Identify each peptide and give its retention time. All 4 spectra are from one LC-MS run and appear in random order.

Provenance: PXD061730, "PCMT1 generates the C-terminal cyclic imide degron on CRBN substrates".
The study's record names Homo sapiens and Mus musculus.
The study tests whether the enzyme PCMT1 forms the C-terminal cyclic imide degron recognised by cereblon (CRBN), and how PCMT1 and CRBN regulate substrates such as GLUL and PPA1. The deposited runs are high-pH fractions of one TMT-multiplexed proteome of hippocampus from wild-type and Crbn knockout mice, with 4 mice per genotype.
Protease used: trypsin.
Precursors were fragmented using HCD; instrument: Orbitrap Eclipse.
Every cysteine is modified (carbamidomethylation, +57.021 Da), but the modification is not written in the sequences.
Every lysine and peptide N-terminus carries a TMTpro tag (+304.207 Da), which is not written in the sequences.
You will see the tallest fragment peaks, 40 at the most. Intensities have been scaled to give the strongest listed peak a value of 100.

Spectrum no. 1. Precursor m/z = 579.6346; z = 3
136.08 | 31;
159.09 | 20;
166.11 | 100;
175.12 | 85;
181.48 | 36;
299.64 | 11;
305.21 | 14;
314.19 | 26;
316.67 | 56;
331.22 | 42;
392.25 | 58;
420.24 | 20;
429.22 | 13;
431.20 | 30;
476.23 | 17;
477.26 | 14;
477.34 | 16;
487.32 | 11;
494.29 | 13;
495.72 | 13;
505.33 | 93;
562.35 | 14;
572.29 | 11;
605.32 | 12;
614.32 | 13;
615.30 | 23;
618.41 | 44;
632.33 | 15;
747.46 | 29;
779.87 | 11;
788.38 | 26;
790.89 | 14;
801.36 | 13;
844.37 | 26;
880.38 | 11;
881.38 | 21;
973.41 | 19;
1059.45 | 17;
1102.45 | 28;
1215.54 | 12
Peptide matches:
#1 SLIEEGGDWDRR (prob. 0.99)
Peak identities:
136.08 | 31 "?";
159.09 | 20 "imm(W)";
166.11 | 100 "y_2++";
175.12 | 85 "y_1";
181.48 | 36 "?";
299.64 | 11 "?";
305.21 | 14 "tag ion";
314.19 | 26 "y_2-NH3";
316.67 | 56 "y_4++";
331.22 | 42 "y_2";
392.25 | 58 "b_1";
420.24 | 20 "?";
429.22 | 13 "y_3-NH3";
431.20 | 30 "y_7++";
476.23 | 17 "?";
477.26 | 14 "?";
477.34 | 16 "a_2";
487.32 | 11 "b_2-H2O";
494.29 | 13 "?";
495.72 | 13 "y_8++";
505.33 | 93 "b_2";
562.35 | 14 "?";
572.29 | 11 "?";
605.32 | 12 "?";
614.32 | 13 "y_4-H2O";
615.30 | 23 "y_4-NH3";
618.41 | 44 "b_3";
632.33 | 15 "y_4";
747.46 | 29 "b_4";
779.87 | 11 "?";
788.38 | 26 "?";
790.89 | 14 "?";
801.36 | 13 "?";
844.37 | 26 "y_7-NH3";
880.38 | 11 "?";
881.38 | 21 "?";
973.41 | 19 "y_8-NH3";
1059.45 | 17 "?";
1102.45 | 28 "y_9-NH3";
1215.54 | 12 "y_10-NH3"
RT (min): 91.0

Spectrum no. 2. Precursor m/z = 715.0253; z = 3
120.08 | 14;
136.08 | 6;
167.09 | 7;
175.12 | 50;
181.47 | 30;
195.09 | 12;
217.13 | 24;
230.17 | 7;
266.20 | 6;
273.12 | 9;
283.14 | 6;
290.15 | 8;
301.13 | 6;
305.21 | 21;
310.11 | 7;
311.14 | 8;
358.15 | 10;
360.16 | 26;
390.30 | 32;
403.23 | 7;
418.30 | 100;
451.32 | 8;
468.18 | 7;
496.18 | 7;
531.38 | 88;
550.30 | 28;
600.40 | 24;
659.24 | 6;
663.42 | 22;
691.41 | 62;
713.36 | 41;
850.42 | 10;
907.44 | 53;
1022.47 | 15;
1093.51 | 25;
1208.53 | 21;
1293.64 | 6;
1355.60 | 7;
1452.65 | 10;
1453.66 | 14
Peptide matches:
#1 ILCPFDADGHYFIDR (prob. 0.99)
Peak identities:
120.08 | 14 "imm(F)";
136.08 | 6 "imm(Y)";
167.09 | 7 "internal GH-CO";
175.12 | 50 "y_1";
181.47 | 30 "?";
195.09 | 12 "internal GH";
217.13 | 24 "?";
230.17 | 7 "?";
266.20 | 6 "?";
273.12 | 9 "y_2-NH3";
283.14 | 6 "internal YF-CO";
290.15 | 8 "y_2";
301.13 | 6 "internal HY";
305.21 | 21 "tag ion";
310.11 | 7 "internal DGH";
311.14 | 8 "internal YF";
358.15 | 10 "internal GHY";
360.16 | 26 "internal PFD";
390.30 | 32 "a_1";
403.23 | 7 "y_3";
418.30 | 100 "b_1";
451.32 | 8 "?";
468.18 | 7 "?";
496.18 | 7 "?";
531.38 | 88 "b_2";
550.30 | 28 "y_4";
600.40 | 24 "?";
659.24 | 6 "?";
663.42 | 22 "a_3";
691.41 | 62 "b_3";
713.36 | 41 "y_5";
850.42 | 10 "y_6";
907.44 | 53 "y_7";
1022.47 | 15 "y_8";
1093.51 | 25 "y_9";
1208.53 | 21 "y_10";
1293.64 | 6 "b_9";
1355.60 | 7 "y_11";
1452.65 | 10 "y_12";
1453.66 | 14 "y_12 13C"
RT (min): 133.2

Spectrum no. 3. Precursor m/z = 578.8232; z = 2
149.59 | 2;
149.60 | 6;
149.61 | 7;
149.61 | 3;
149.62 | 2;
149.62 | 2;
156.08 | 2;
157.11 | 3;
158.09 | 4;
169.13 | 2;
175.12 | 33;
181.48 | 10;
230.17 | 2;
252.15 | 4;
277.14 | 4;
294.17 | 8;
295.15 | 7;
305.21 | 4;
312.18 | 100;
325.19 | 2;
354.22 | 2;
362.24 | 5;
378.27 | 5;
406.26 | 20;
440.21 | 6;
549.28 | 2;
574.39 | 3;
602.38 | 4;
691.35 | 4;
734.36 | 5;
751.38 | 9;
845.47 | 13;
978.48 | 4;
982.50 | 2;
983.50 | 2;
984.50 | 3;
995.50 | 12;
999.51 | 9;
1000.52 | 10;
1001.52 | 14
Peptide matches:
#1 TPVQDHR (prob. 0.95)
Peak identities:
149.59 | 2 "?";
149.60 | 6 "?";
149.61 | 7 "?";
149.61 | 3 "?";
149.62 | 2 "?";
149.62 | 2 "?";
156.08 | 2 "?";
157.11 | 3 "y_1-H2O";
158.09 | 4 "y_1-NH3";
169.13 | 2 "?";
175.12 | 33 "y_1";
181.48 | 10 "?";
230.17 | 2 "?";
252.15 | 4 "?";
277.14 | 4 "?";
294.17 | 8 "y_2-H2O";
295.15 | 7 "y_2-NH3";
305.21 | 4 "tag ion";
312.18 | 100 "y_2";
325.19 | 2 "internal PVQ";
354.22 | 2 "?";
362.24 | 5 "?";
378.27 | 5 "a_1";
406.26 | 20 "b_1";
440.21 | 6 "internal PVQD";
549.28 | 2 "?";
574.39 | 3 "a_3";
602.38 | 4 "b_3";
691.35 | 4 "?";
734.36 | 5 "y_6-NH3";
751.38 | 9 "y_6";
845.47 | 13 "b_5";
978.48 | 4 "?";
982.50 | 2 "?";
983.50 | 2 "?";
984.50 | 3 "?";
995.50 | 12 "?";
999.51 | 9 "?";
1000.52 | 10 "?";
1001.52 | 14 "?"
RT (min): 36.4

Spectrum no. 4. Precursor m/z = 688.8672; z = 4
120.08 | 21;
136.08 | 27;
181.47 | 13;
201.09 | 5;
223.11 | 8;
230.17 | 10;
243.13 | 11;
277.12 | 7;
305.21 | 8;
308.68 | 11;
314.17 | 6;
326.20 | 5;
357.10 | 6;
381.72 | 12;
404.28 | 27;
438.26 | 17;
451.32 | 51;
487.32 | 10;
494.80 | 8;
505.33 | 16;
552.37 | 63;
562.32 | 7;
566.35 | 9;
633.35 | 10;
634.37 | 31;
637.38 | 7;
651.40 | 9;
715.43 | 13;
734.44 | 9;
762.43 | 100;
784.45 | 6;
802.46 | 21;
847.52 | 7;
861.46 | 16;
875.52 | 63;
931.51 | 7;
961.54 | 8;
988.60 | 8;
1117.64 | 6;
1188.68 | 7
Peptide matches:
#1 VTEQLIEAISNGDFESYTK (prob. 0.99)
Peak identities:
120.08 | 21 "imm(F)";
136.08 | 27 "imm(Y)";
181.47 | 13 "?";
201.09 | 5 "internal EA";
223.11 | 8 "?";
230.17 | 10 "?";
243.13 | 11 "internal IE";
277.12 | 7 "internal FE";
305.21 | 8 "tag ion";
308.68 | 11 "?";
314.17 | 6 "internal IEA";
326.20 | 5 "?";
357.10 | 6 "?";
381.72 | 12 "?";
404.28 | 27 "b_1";
438.26 | 17 "?";
451.32 | 51 "y_1";
487.32 | 10 "b_2-H2O";
494.80 | 8 "?";
505.33 | 16 "b_2";
552.37 | 63 "y_2";
562.32 | 7 "?";
566.35 | 9 "?";
633.35 | 10 "?";
634.37 | 31 "b_3";
637.38 | 7 "?";
651.40 | 9 "?";
715.43 | 13 "y_3";
734.44 | 9 "a_4";
762.43 | 100 "b_4";
784.45 | 6 "y_4-H2O";
802.46 | 21 "y_4";
847.52 | 7 "a_5";
861.46 | 16 "?";
875.52 | 63 "b_5";
931.51 | 7 "y_5";
961.54 | 8 "?";
988.60 | 8 "b_6";
1117.64 | 6 "b_7";
1188.68 | 7 "b_8"
RT (min): 161.1